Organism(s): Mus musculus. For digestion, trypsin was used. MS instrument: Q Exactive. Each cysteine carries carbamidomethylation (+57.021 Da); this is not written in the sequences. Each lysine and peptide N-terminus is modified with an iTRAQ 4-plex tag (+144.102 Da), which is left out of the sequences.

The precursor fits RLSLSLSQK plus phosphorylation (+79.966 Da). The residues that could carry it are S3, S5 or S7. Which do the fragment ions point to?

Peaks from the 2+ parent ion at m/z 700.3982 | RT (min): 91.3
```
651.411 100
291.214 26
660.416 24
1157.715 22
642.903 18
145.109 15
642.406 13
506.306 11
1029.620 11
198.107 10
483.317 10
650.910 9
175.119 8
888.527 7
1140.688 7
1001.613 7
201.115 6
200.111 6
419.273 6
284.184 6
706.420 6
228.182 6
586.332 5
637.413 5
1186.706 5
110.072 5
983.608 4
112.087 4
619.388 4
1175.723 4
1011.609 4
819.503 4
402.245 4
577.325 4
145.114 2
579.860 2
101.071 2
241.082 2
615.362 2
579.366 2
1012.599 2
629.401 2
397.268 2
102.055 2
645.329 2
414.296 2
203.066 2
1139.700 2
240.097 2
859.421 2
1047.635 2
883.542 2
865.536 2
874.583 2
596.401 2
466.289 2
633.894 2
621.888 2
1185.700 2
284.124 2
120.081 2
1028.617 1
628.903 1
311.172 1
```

The modification lies on S3, hence RLS[Phospho]LSLSQK. The assignment to S3 agrees with y5 at 706.420 and y6 at 819.503, while the assignment to S5 does not. Placement on S3 fits y4 at 619.388, y5 at 706.420 and y6 at 819.503; placement on S7 does not.

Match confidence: 0.99
Peaks accounted for: 651.411 = prec-H3PO4++, 291.214 = y1, 145.109 = whole tag, 506.306 = y3, 483.317 = b3-H3PO4, 888.527 = y7-H3PO4, 1001.613 = y8-H3PO4, 419.273 = y2, 706.420 = y5, 112.087 = imm R-NH3, 619.388 = y4, 1011.609 = b8-H3PO4, 819.503 = y6, 402.245 = y2-NH3, 101.071 = imm Q, 397.268 = b2-NH3, 414.296 = b2, 883.542 = b7-H3PO4, 596.401 = b4-H3PO4